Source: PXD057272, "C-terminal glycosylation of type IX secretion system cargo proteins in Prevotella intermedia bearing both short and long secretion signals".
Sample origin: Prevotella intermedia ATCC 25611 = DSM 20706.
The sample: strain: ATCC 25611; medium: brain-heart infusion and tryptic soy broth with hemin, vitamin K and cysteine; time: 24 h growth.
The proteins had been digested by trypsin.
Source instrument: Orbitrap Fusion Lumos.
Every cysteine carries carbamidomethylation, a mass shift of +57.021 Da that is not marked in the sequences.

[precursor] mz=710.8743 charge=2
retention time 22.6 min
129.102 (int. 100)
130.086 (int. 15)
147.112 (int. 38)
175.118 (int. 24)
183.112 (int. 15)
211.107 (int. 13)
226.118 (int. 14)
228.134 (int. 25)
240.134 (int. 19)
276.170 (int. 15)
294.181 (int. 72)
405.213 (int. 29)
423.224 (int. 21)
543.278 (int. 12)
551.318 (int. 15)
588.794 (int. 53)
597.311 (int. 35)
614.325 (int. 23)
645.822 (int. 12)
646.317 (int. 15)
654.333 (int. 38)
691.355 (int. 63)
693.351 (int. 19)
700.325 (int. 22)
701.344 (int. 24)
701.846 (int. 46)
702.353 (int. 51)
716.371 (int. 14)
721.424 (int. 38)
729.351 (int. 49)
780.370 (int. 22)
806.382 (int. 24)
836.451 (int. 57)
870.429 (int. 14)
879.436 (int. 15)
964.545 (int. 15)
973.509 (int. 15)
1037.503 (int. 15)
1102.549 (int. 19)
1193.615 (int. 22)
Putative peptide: LNGGDKN[+0.9840]GIKEFK
How sure: very high
Modified residues: deamidation on N7; Formula: C62H101N17O21; Error: -1.2 ppm; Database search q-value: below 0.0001; Neutral mass: 1419.734 Da
Assigned peaks: 129.102 y1-H2O, 130.086 y1-NH3, 147.112 y1, 211.107 b2-NH3, 228.134 b2, 276.170 y2-H2O, 294.181 y2, 405.213 y3-H2O, 423.224 y3, 551.318 y4, 588.794 y11-NH3²⁺, 597.311 y11²⁺, 645.822 y12-NH3²⁺, 654.333 y12²⁺, 700.325 b7, 721.424 y6, 836.451 y7, 870.429 b9, 964.545 y8, 1193.615 y11